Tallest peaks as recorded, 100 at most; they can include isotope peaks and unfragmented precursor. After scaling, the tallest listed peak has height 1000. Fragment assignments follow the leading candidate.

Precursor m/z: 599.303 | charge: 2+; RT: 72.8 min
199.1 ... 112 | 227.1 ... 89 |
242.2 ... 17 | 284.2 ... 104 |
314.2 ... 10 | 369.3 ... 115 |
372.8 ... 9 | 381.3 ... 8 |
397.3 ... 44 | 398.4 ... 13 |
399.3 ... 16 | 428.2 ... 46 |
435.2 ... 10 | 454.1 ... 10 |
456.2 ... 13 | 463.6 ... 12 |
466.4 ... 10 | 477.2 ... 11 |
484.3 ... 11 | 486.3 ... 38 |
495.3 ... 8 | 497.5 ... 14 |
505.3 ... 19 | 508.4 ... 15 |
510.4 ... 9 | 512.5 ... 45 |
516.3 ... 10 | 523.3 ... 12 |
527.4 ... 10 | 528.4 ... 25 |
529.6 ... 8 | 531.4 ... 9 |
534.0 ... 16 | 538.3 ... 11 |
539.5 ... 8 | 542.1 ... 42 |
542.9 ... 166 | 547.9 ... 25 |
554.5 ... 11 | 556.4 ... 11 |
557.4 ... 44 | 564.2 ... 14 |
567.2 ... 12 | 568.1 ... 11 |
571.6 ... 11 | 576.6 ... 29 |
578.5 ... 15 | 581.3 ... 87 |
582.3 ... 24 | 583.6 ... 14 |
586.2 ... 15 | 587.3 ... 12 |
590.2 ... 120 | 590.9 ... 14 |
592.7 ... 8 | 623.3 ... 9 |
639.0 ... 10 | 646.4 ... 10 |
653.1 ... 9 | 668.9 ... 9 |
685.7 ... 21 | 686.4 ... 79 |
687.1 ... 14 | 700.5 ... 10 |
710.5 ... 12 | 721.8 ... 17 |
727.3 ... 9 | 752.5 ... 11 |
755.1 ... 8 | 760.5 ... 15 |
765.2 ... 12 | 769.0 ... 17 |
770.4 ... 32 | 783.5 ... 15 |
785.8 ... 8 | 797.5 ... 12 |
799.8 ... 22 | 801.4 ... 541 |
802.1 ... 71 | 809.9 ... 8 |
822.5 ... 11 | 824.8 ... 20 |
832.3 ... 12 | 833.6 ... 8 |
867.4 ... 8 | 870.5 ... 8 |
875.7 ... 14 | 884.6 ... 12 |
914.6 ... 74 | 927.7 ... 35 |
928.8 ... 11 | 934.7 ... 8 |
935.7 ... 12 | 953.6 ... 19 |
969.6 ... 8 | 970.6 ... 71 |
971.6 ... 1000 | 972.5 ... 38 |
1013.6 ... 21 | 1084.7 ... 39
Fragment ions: y3 = 428.2; y4 = 557.4; y5 = 686.4; y6 = 801.4; y7 = 914.6; y8 = 971.6; y8^2+ = 486.3; y9 = 1084.7; y9^2+ = 542.9; b2 = 227.1; b3 = 284.2; b4 = 397.3; b5 = 512.5; b7 = 770.4; b9 = 1013.6; a2 = 199.1; a4 = 369.3; prec-H2O^2+ = 590.2; b4 isotope = 398.4; y8 isotope = 972.5
Best candidate: ILGIDEENER[Label:13C(6)15N(4)]
Reliability: secure, 99%
Calculated monoisotopic mass: 1196.5913 Da
Explained intensity: 69%
Source protein: Small ribosomal subunit protein bS1 (rpsA, Q99U14)

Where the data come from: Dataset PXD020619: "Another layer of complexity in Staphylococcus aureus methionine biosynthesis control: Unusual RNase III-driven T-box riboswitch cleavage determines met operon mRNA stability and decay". Species: Staphylococcus aureus subsp. aureus str. Newman. Enzyme: trypsin. Tandem mass spectra were obtained by CID. Expect fragment mass errors of up to 0.5 m/z.